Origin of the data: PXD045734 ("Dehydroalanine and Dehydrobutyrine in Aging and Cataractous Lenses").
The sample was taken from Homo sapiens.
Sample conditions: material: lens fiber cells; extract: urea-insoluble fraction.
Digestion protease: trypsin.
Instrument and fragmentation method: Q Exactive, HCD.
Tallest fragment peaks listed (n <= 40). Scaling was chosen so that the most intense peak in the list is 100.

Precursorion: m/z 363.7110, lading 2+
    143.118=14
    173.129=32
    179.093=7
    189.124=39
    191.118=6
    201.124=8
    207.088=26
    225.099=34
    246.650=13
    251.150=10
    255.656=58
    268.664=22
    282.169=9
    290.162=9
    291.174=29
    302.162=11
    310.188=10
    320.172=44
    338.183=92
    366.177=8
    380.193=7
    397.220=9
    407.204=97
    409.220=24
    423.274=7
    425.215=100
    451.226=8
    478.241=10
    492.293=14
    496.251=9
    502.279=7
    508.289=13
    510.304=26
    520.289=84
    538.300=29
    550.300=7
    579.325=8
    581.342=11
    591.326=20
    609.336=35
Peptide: SLHSIAV, 0.95
Modified residues: none
Molecular formula: C32H55N9O10
Monoisotopic mass: 725.4072 Da
Error: +0.4 ppm
Explained intensity: 74%
Backbone bonds with an ion: 5 of 6
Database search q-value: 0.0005
Protein: Gap junction alpha-8 protein (GJA8, P48165)
Location: 251-257
Cleavage: one end was not made by the enzyme
Stretches of unproven order: S1-L2
Assignments:
173.129  a2+
189.124  y2+
201.124  b2+
207.088  internal-HS-H2O
225.099  internal-HS
251.150  internal-LH
310.188  a3+
320.172  b3-H2O+
338.183  b3+
397.220  a4+
407.204  b4-H2O+
409.220  internal-HSIA
425.215  b4+
508.289  y5-H2O+
510.304  a5+
520.289  b5-H2O+
538.300  b5+
581.342  a6+
591.326  b6-H2O+
609.336  b6+